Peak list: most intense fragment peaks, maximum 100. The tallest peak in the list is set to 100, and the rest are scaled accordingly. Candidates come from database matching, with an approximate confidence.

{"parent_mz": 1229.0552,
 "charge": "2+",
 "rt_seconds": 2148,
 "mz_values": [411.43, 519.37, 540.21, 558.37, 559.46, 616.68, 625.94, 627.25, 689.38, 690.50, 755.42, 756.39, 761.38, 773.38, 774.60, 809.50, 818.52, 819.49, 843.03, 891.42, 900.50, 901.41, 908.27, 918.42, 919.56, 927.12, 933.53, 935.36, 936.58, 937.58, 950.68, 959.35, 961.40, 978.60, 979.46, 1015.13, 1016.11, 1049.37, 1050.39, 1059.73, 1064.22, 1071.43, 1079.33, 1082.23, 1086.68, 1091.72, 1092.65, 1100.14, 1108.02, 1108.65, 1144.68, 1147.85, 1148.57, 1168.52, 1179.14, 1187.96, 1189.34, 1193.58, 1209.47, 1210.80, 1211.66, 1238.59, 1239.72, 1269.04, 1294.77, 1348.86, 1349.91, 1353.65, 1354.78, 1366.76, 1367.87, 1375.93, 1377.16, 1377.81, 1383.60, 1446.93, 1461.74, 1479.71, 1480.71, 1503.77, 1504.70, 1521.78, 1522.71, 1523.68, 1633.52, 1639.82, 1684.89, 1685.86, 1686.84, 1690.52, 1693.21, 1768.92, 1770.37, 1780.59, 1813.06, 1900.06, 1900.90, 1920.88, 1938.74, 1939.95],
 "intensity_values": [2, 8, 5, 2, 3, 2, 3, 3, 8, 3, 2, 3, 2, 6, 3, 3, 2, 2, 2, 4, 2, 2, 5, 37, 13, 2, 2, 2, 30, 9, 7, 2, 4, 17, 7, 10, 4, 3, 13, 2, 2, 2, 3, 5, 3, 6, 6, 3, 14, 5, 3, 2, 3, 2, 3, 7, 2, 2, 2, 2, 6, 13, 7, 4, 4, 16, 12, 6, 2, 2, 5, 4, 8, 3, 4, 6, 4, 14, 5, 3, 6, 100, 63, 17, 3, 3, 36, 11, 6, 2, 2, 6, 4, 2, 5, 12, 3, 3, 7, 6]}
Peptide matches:
1) ELWESQYPADFIC(+57.02)EGIDQTR - 0.99
Modifications: carbamidomethylation on C13
Mass error: +0.2 ppm
Matched intensity: 69%
Cleavages seen: 13 of 19
Protein's organism: Eubacterium limosum
Order not shown by the fragments: E1-L2, P8-A9, G15-I16, D17-R20
Annotation:
- 411.43: b3-H2O
- 519.37: y4
- 540.21: b4-H2O
- 558.37: b4
- 627.25: b5-H2O
- 689.38: y6
- 690.50: y6+i
- 755.42: b6-H2O
- 756.39: b6-NH3
- 773.38: b6
- 818.52: y7
- 918.42: b7-H2O
- 936.58: b7
- 937.58: b7+i
- 961.40: y8-NH3
- 978.60: y8
- 979.46: y8+i
- 1015.13: y17^2
- 1086.68: b9-H2O
- 1091.72: y9
- 1108.02: y18^2
- 1238.59: y10
- 1239.72: y10+i
- 1348.86: b11-H2O
- 1349.91: b11-H2O+i
- 1353.65: y11
- 1354.78: y11+i
- 1366.76: b11
- 1461.74: b12-H2O
- 1479.71: b12
- 1480.71: b12+i
- 1503.77: y13-H2O
- 1504.70: y13-NH3
- 1521.78: y13
- 1522.71: y13+i
- 1639.82: b13
- 1684.89: y14
- 1685.86: y14+i
- 1768.92: b14
- 1813.06: y15
- 1900.06: y16
- 1900.90: y16+i
- 1920.88: b16-H2O

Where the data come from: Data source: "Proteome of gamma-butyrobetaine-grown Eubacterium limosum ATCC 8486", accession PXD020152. Derived from Eubacterium limosum. Conditions of this sample: strain: ATCC 8486; genome: CP019962.1; material: cells; treatment: gamma-butyrobetaine as growth substrate; dose: 50 mM; medium: defined anaerobic low salt medium. Enzymatic digestion was performed using trypsin. The peptides were measured on Orbitrap Fusion. Fragment masses are of low resolution, good to about 0.5 m/z.